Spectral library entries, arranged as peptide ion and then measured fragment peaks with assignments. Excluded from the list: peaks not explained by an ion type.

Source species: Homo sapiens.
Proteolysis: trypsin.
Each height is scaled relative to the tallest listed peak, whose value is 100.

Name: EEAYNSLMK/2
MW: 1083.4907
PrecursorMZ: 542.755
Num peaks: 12
259.093 10 b2
278.150 42 y2
391.237 13 y3
436.180 5 int AYNS
478.268 7 y4
589.221 11 b5-18
592.316 100 y5
676.258 7 b6-18
738.343 10 y6-17
755.381 98 y6
808.407 7 y7-18
826.411 41 y7
Confidence: 99%

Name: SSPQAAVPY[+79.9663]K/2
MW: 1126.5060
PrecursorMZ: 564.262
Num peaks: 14
297.158 4 int PQA
341.092 3 int PY[+79.9663]
368.194 4 int PQAA
428.709 5 y7^2
467.263 4 int PQAAV
487.197 44 y3
520.748 6 y9^2
524.250 7 b6-18
586.266 6 y4
657.301 12 y5
728.336 26 y6
839.365 6 y7-17
936.426 13 y8-17
953.449 100 y8
Confidence: 99%